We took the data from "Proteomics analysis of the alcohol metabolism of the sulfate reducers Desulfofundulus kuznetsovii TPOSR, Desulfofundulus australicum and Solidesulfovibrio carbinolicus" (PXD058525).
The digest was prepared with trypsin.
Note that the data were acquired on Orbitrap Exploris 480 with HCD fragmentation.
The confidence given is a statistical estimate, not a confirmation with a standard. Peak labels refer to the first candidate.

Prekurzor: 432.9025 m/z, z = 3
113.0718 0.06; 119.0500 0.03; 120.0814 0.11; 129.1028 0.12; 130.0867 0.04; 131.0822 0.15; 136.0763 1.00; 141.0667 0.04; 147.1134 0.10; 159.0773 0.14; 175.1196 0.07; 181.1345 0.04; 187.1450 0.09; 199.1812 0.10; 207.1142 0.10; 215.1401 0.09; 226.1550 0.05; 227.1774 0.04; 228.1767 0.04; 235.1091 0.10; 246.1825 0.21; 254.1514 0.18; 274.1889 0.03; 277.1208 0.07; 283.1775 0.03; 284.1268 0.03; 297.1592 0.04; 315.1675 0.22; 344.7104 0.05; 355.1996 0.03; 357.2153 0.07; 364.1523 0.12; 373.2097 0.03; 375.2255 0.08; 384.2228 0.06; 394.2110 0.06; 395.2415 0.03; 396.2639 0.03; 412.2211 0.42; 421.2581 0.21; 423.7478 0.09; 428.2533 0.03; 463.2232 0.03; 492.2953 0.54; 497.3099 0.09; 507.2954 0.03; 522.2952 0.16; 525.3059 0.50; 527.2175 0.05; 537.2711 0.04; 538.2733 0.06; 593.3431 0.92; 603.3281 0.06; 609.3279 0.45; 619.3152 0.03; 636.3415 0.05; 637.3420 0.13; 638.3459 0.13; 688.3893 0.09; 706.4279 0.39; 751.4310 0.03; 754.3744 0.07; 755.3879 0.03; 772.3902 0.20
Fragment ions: 136.0763 = Imm-Y; 525.3059 = b5; 609.3279 = y5; 412.2211 = b4; 315.1675 = b3; 246.1825 = y2; 772.3902 = y6; 254.1514 = b5-H2O 2+; 522.2952 = y4; 129.1028 = y1-H2O; 364.1523 = internal SFE; 120.0814 = Imm-F; 235.1091 = internal SF; 147.1134 = y1; 207.1142 = internal SF-CO; 497.3099 = a5; 375.2255 = y3; 357.2153 = y3-H2O; 754.3744 = y6-H2O; 277.1208 = internal FE; 394.2110 = b4-H2O; 384.2228 = a4; 527.2175 = internal YSFE; 130.0867 = y1-NH3; 297.1592 = b3-H2O; 507.2954 = b5-H2O; 284.1268 = internal GEP; 463.2232 = internal SFEV
Sequence: KGEPLYSFEVK
Estimated confidence: near certain
Chemical formula: C61H93N13O18; Theoretical neutral mass: 1295.6762 Da; Error: +7.3 ppm; Backbone bonds with an ion: 8 of 10; Protein: Membrane fusion protein biotin-lipoyl like domain-containing protein (C3Y92_05345, A0A4P6HI28); Location: 69-79; Order not shown by the fragments: K1-E3
Likely also present: GTLTAFVR (2+, m/z 432.75): 159.0773 = b2; 175.1196 = y1; 274.1889 = y2; 373.2097 = b4; 421.2581 = y3; 492.2953 = y4; 593.3431 = y5; 706.4279 = y6